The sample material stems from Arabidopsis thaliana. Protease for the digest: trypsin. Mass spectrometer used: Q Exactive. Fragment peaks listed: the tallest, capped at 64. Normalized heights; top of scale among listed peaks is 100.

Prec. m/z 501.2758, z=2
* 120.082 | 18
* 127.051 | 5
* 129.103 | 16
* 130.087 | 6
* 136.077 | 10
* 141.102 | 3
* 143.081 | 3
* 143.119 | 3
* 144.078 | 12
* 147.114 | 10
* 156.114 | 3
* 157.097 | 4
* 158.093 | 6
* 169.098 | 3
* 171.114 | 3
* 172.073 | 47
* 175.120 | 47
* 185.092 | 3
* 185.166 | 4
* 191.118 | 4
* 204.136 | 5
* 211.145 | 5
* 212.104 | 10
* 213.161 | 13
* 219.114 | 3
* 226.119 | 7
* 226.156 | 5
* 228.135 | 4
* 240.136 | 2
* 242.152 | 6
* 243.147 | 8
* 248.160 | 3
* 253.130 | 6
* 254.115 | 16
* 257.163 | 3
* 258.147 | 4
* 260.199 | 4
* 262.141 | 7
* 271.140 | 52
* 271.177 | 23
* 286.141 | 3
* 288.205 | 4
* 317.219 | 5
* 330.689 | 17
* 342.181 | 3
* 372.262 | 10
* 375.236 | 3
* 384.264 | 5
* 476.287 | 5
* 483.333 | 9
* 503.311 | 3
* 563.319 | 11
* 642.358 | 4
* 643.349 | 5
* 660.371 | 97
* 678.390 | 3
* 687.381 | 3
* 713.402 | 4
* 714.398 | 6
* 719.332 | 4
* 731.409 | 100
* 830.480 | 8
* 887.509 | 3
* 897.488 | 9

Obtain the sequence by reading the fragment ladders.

The 2+ precursor ion, m/z 501.2758, has neutral mass 1000.537 Da.

Take water plus a proton (19.018) as the start and read the y series from the C-terminus:
y1 175.120: +156.102 = R
y3 375.236: +200.116 = perhaps L/I + S, or T + V (order unknown)
y4 476.287: +101.051 = T
y5 563.319: +87.032 = S
y6 660.371: +97.052 = P
y7 731.409: +71.038 = A
y8 830.480: +99.071 = V
y9 887.509: +57.029 = G
From: last y ion; to: whole peptide (MH+); difference: 114.04 = N

The b series is read from the N-terminus and starts from a proton (1.007):
b2 172.073: +171.066 = perhaps G + N (order unknown)
b3 271.140: +99.067 = V
b4 342.181: +71.041 = A

These singly charged ions give only part of the sequence: NGVAPST<gap 200.116>R.

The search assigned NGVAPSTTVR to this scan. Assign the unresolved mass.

- TV: calculated 200.116, observed 200.116
Whole peptide: calculated 1000.530 Da, measured 1000.537.

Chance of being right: 99%
Annotated peaks: 129.103 -> internal GV-CO, 141.102 -> internal AP-CO, 143.119 -> internal VA-CO, 144.078 -> a2, 157.097 -> internal GV, 158.093 -> y1-NH3, 169.098 -> internal AP, 171.114 -> internal VA, 172.073 -> b2, 175.120 -> y1, 185.092 -> internal PS, 228.135 -> internal GVA, 243.147 -> a3, 253.130 -> b3-H2O, 254.115 -> b3-NH3, 257.163 -> y2-NH3, 271.140 -> b3, 286.141 -> internal PST, 330.689 -> y6(2+), 342.181 -> b4, 375.236 -> y3, 476.287 -> y4, 563.319 -> y5, 642.358 -> y6-H2O, 643.349 -> y6-NH3, 660.371 -> y6, 713.402 -> y7-H2O, 731.409 -> y7, 830.480 -> y8, 887.509 -> y9